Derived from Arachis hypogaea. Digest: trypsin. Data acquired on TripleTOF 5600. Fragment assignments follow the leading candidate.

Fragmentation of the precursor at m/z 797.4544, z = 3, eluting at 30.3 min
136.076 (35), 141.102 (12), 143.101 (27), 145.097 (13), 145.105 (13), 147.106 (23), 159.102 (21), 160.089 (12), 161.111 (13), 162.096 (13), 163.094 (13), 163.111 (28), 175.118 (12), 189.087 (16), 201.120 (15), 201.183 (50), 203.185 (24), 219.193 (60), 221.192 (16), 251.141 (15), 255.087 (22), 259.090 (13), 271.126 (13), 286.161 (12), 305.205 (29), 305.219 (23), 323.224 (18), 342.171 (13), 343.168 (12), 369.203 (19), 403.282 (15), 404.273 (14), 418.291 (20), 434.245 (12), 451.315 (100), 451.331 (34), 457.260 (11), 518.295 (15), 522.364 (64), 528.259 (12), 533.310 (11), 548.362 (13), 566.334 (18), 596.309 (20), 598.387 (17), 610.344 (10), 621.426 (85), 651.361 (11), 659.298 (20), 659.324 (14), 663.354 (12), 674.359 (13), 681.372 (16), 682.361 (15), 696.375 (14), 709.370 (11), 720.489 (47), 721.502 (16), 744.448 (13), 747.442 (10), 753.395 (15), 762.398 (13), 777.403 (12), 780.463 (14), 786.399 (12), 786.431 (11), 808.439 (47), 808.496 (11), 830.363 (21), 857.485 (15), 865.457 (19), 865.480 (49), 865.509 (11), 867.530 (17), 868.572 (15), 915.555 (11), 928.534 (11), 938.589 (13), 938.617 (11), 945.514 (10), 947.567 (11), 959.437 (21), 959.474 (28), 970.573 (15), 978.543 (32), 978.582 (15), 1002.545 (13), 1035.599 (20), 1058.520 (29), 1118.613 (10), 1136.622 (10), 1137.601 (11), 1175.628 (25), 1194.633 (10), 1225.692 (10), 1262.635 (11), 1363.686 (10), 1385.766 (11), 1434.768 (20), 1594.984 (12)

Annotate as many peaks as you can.
y1 +K[+304.2054]	451.315
y2 +A	522.364
y3 +V	621.426
y4 +V	720.489
y6 +AF	938.589
b3 +[+304.2054]-SGM[+15.9949]	596.309
b5 +VL	808.439
b6 +G	865.480
b7 +L	978.543
b8 +G	1035.599
b9 +T	1136.622
b5-CH4SO	744.448
b9-H2O	1118.613
b10-H2O	1175.628
b13-H2O	1434.768

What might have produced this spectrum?
[+304.2054]-SGM[+15.9949]VLGLGTGSTAAFVVAK[+304.2054], probability 0.99